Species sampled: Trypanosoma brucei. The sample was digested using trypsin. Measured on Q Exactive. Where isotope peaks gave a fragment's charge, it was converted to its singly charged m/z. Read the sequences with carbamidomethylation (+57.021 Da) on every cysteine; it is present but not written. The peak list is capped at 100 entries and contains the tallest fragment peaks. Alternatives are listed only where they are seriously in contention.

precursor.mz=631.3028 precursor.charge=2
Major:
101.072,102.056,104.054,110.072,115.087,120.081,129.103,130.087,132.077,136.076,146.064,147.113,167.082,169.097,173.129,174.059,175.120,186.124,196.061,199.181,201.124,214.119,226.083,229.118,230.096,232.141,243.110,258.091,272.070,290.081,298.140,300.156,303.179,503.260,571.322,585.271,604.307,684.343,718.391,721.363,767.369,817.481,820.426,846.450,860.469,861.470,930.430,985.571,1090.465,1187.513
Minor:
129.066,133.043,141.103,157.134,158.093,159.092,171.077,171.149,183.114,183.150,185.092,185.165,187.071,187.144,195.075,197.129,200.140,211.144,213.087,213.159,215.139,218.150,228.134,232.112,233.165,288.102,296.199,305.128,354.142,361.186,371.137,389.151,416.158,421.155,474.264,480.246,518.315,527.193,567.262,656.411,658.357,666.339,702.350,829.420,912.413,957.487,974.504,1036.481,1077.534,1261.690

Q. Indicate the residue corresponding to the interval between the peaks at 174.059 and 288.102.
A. Spacing 114.043 -> asparagine (N), residue mass 114.043.

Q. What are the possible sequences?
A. [Acetyl]-MNQQFPIEGR (near certain, 99%)

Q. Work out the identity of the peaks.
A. 101.072 = imm Q | 102.056 = imm E | 104.054 = imm M | 120.081 = imm F | 146.064 = a1 | 158.093 = y1-17 | 174.059 = b1 | 175.120 = y1 | 232.141 = y2 | 288.102 = b2 | 300.156 = internal IEG | 361.186 = y3 | 416.158 = b3 | 474.264 = y4 | 527.193 = b4-17 | 571.322 = y5 | 718.391 = y6 | 829.420 = y7-17 | 846.450 = y7 | 957.487 = y8-17 | 974.504 = y8

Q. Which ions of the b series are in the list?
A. b1, b2 and b3.

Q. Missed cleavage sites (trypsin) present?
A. The peptide contains none.